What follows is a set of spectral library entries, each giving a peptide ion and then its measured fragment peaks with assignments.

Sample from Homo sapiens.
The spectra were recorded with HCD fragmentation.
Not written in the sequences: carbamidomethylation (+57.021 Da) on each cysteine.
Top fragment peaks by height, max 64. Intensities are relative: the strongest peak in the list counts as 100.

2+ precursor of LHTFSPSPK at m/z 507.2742
110.072 / 37 imm. H
129.102 / 10 y1-H2O
130.087 / 2 y1-NH3
147.113 / 8 y1
157.097 / 4 internal SP-CO
166.061 / 28
167.082 / 4 internal SP-H2O
175.119 / 3
178.134 / 13
185.092 / 7 internal SP
201.124 / 3
221.128 / 2 internal TF-CO
223.156 / 21 a2
226.155 / 12 y2-H2O
234.124 / 31
239.114 / 11 internal HT
244.166 / 58 y2
249.123 / 2 internal TF
251.150 / 100 b2
254.113 / 2
290.161 / 5
318.145 / 2 internal TFS-H2O
331.198 / 6 y3
334.187 / 5 b3-H2O
336.156 / 4 internal TFS
341.182 / 7
352.199 / 11 b3
400.230 / 2
406.715 / 5
410.240 / 12 y4-H2O
428.250 / 27 y4
432.724 / 7
433.219 / 5
441.727 / 52 y8-H2O²⁺
450.732 / 35 y8²⁺
455.206 / 3
467.257 / 2
473.211 / 3 internal HTFS
481.251 / 4 b4-H2O
489.263 / 4
489.760 / 6
497.272 / 3 y5-H2O
498.270 / 31 p-H2O²⁺
515.283 / 15 y5
568.286 / 5 b5-H2O
586.316 / 5
614.323 / 3
621.276 / 4
639.289 / 11
644.339 / 3 y6-H2O
657.297 / 3
662.351 / 22 y6
685.398 / 2
715.375 / 7
729.396 / 2
734.362 / 4
745.388 / 13 y7-H2O
752.367 / 6 b7-H2O
763.398 / 77 y7
770.377 / 2 b7
773.382 / 5
812.423 / 4
900.460 / 3 y8
915.499 / 3
Probability: 99%

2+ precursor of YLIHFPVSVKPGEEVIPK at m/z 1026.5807
110.071 / 70 imm. H
120.081 / 10 imm. F
129.102 / 29 y1-H2O
130.086 / 7 y1-NH3
136.076 / 15 imm. Y
147.113 / 19 y1
175.119 / 6
223.155 / 13 internal IH-CO
226.155 / 20 y2-H2O
244.165 / 100 y2
249.159 / 13 a2
251.150 / 14 internal IH
257.139 / 20 internal HF-CO
277.154 / 28 b2
284.124 / 14 internal PGE
285.134 / 37 internal HF
326.170 / 13
357.249 / 12 y3
373.281 / 7
385.173 / 9
386.137 / 10
398.220 / 14 internal IHF
413.167 / 18 internal PGEE
442.196 / 7
455.213 / 13
482.276 / 7
499.301 / 29 a4
511.319 / 9
512.234 / 21 internal PGEEV
527.298 / 55 b4
561.282 / 19
625.318 / 22 internal PGEEVI
629.347 / 7
637.318 / 9
640.329 / 16
646.371 / 42 a5
655.334 / 9
674.366 / 83 b5
750.408 / 7
753.414 / 34 b6-H2O
827.484 / 17
831.968 / 10 y15²⁺
834.973 / 10
848.457 / 12 b15²⁺
848.956 / 15 b15²⁺ M+1
868.478 / 30 y8
869.470 / 11
870.484 / 13 b7
905.005 / 10 b16²⁺
939.507 / 10 b8-H2O
996.573 / 8 y9
1022.542 / 12
1038.575 / 12 b9-H2O
1056.575 / 11 b9
1057.604 / 9
1135.634 / 34
1184.693 / 11 b10
1185.680 / 7
1282.699 / 8
1283.708 / 8
1378.792 / 61 y13
1525.870 / 16 y14
1808.978 / 9 b16
1809.970 / 14 b16 M+1
Probability: 99%

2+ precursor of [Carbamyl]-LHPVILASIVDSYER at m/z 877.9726
129.102 / 18 a1
130.086 / 5
136.075 / 17 imm. Y
143.117 / 9
147.112 / 7
159.091 / 10
166.061 / 6
169.133 / 10 internal PV-CO
173.128 / 7 internal SI-CO
175.118 / 15 y1
178.133 / 5
183.112 / 5 internal SI-H2O
183.148 / 5
185.164 / 5 internal VI-CO
187.143 / 4
197.128 / 18 internal PV
199.180 / 8 internal IL-CO
201.122 / 8 internal SI
207.160 / 4
212.102 / 5
213.159 / 4 internal VI
215.138 / 8
223.154 / 15
226.118 / 4
227.174 / 5 internal IL
234.123 / 10
235.119 / 10 internal HP
237.122 / 8
240.132 / 4
246.126 / 13
251.149 / 33
265.117 / 6
266.160 / 8 a2
272.171 / 17
274.121 / 7
294.155 / 84 b2
296.196 / 5
310.211 / 12 internal PVI
316.176 / 5
387.202 / 5
391.240 / 5
447.273 / 4 internal HPVI
490.277 / 11 b4
554.254 / 30 y4
560.356 / 4
603.363 / 11 b5
669.278 / 5 y5
716.446 / 5 b6
731.402 / 5 y13²⁺
768.347 / 9 y6
779.370 / 5
790.922 / 25 b14²⁺
799.928 / 8 y14²⁺
856.481 / 5
869.456 / 4 p-NH3²⁺
881.436 / 7 y7
968.464 / 18 y8
969.454 / 8
977.525 / 6
1039.502 / 26 y9
1152.584 / 30 y10
1265.671 / 16 y11
1364.743 / 9 y12
1461.790 / 100 y13
Probability: 99%

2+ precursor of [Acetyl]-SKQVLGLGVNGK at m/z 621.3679
129.103 / 61 y1-H2O
136.076 / 15
140.072 / 6
147.114 / 7 y1
168.066 / 4
175.120 / 3
200.140 / 3 internal QV-CO
203.103 / 25
204.135 / 13 y2
205.098 / 2
222.125 / 19
228.135 / 7 internal QV
231.098 / 26
240.135 / 80 b2-H2O
248.161 / 3
258.146 / 18 b2
285.158 / 3
301.152 / 9 y3-NH3
302.135 / 4
318.178 / 31 y3
339.206 / 3
341.219 / 4 internal QVL
350.184 / 11
353.219 / 3
368.195 / 18 b3-H2O
376.221 / 6 b7-NH3²⁺
384.225 / 8 internal LGVN
386.206 / 37 b3
439.270 / 3
450.237 / 6
457.238 / 3 y5-NH3
467.263 / 19 b4-H2O
468.259 / 10
474.269 / 39 y5
483.793 / 7
485.276 / 10 b4
497.312 / 3
539.285 / 10
552.353 / 9
556.851 / 13 y11²⁺
580.345 / 11 b5-H2O
587.354 / 12 y6
598.359 / 8 b5
603.848 / 10
611.340 / 16
612.361 / 32 p-H2O²⁺
612.863 / 37 p-H2O²⁺ M+1
627.353 / 7 y7-NH3
644.375 / 100 y7
725.364 / 6
740.440 / 3 y8-NH3
750.461 / 3 b7-H2O
757.460 / 83 y8
785.399 / 3
786.421 / 9
812.390 / 15
856.529 / 52 y9
888.324 / 7
941.443 / 10
966.572 / 7
967.565 / 30 y10-NH3
984.586 / 36 y10
1012.475 / 33
1052.408 / 3
Probability: 99%

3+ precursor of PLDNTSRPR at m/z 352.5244
110.071 / 4
112.087 / 10 imm. R-NH3
116.071 / 2
120.081 / 2
129.102 / 3
136.076 / 2
143.082 / 2
152.107 / 2
156.138 / 5
158.964 / 47
171.076 / 2
175.119 / 21 y1
183.113 / 6
183.149 / 31 a2
185.055 / 4
188.103 / 2
189.326 / 2
201.124 / 8 internal LD-CO
202.082 / 2 internal DN-CO
210.242 / 6
210.248 / 2
211.144 / 2 b2
217.045 / 2
229.118 / 8 internal LD
230.077 / 7 internal DN
255.145 / 7 y2-NH3
260.030 / 2
272.171 / 24 y2
274.979 / 5
276.976 / 2
308.680 / 5 y5²⁺
348.182 / 2
356.696 / 8 y6-H2O²⁺
357.188 / 5 y6-NH3²⁺
365.701 / 64 y6²⁺
395.013 / 2
406.187 / 2
411.246 / 8 y3-NH3
414.701 / 5 y7-NH3²⁺
423.215 / 52 y7²⁺
428.699 / 2
458.745 / 2
470.751 / 6 y8-H2O²⁺
471.243 / 6 y8-NH3²⁺
479.757 / 100 y8²⁺
498.278 / 16 y4-NH3
515.305 / 6 y4
574.258 / 3
574.295 / 3
599.327 / 13 y5-NH3
616.353 / 2 y5
670.363 / 2
687.342 / 5
688.373 / 2
689.322 / 2
696.342 / 2
713.369 / 12 y6-NH3
730.394 / 3 y6
784.395 / 2 b7
785.390 / 2
802.404 / 4
811.369 / 2
828.396 / 15 y7-NH3
845.423 / 2 y7
Probability: 99%

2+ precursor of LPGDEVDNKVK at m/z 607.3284
110.072 / 3
120.081 / 2
129.103 / 16 y1-H2O
130.066 / 2
130.087 / 6 y1-NH3
147.113 / 11 y1
155.082 / 4 internal PG
159.092 / 6
175.120 / 5
183.150 / 10 a2
199.182 / 2
211.145 / 6 b2
226.120 / 2
246.182 / 5 y2
270.109 / 9 internal PGD
272.173 / 8
276.157 / 2
323.134 / 2
341.145 / 4
342.216 / 2 internal NKV
383.193 / 4 b4
399.152 / 6 internal PGDE
457.245 / 1 internal VDNK
463.735 / 1
473.750 / 2 y8²⁺
477.732 / 4
484.244 / 1
488.319 / 9 y4
489.329 / 1
498.220 / 4 internal PGDEV
502.254 / 11 y9²⁺
502.763 / 1
519.251 / 1
534.777 / 1
541.779 / 9 y10-H2O²⁺
542.776 / 5
550.785 / 100 y10²⁺
563.791 / 2
598.320 / 4 p-H2O²⁺
603.349 / 7 y5
613.248 / 7 internal PGDEVD
673.357 / 5
683.421 / 12
702.423 / 8 y6
726.336 / 2 b7
787.467 / 1
800.388 / 2
818.390 / 4
831.458 / 6 y7
832.450 / 2
855.387 / 5
857.399 / 4
889.428 / 2
930.498 / 4
936.442 / 4
946.492 / 7 y8
954.461 / 5
968.465 / 2 b9
985.488 / 2 y9-H2O
1003.510 / 31 y9
1005.494 / 2
1049.519 / 1 b10-H2O
1067.540 / 2 b10
1100.553 / 8 y10
Probability: 99%